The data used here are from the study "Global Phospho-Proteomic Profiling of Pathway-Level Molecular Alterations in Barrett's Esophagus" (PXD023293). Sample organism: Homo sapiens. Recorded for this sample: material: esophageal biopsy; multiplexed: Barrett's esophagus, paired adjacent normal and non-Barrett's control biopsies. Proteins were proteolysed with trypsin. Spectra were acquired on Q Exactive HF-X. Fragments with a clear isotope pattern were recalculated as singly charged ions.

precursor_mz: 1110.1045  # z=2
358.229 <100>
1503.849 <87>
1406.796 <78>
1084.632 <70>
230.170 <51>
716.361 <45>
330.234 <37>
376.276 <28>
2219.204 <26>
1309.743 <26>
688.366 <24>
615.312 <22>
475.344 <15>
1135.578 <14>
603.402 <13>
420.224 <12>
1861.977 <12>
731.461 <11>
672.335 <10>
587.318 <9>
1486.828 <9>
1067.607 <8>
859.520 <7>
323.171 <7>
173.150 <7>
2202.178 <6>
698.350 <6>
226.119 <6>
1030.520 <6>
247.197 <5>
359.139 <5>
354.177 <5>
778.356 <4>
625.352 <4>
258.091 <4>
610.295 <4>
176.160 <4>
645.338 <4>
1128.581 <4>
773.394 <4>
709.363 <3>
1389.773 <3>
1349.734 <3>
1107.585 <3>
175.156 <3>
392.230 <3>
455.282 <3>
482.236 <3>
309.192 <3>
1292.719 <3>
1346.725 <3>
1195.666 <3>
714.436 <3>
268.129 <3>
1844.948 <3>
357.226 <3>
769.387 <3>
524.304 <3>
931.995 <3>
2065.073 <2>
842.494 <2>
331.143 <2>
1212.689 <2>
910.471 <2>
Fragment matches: int PQ = 226.119, intact tag = 230.170, int PC[Carbamidomethyl] = 258.091, int PPQ = 323.171, a1+ = 330.234, int QPQ = 354.177, b1+ = 358.229, int PC[Carbamidomethyl]T = 359.139, y1+ = 376.276, int PPPQ = 420.224, b2+ = 455.282, y2+ = 475.344, int QPQQ = 482.236, a3+ = 587.318, y3+ = 603.402, int PQQQQ = 610.295, b3+ = 615.312, int PPPQPQ = 645.338, a4+ = 688.366, b4-H2O+ = 698.350, int PQQQQV = 709.363, y4-NH3+ = 714.436, b4+ = 716.361, y4+ = 731.461, y5-NH3+ = 842.494, y5+ = 859.520, b6+ = 910.471, y7-NH3+ = 1067.607, y7+ = 1084.632, a8+ = 1107.585, b8+ = 1135.578, y8-NH3+ = 1195.666, y8+ = 1212.689, y9-NH3+ = 1292.719, y9+ = 1309.743, y10-NH3+ = 1389.773, y10+ = 1406.796, y11-NH3+ = 1486.828, y11+ = 1503.849, y14-NH3+ = 1844.948, y14+ = 1861.977, parent+ = 2219.204
Peptide: [TMT6plex]-QPC[Carbamidomethyl]TPPPQPQQQQVK[TMT6plex]
Certainty: 99%
Modifications: a TMT 6/10/11-plex tag on the N-terminus, carbamidomethylation on C3 and a TMT 6/10/11-plex tag on K15; Bonds covered: 13 of 14; Protein: Cornifin-A (SPRR1A, P35321); Organism: Homo sapiens; Order taken from the database: P9-Q10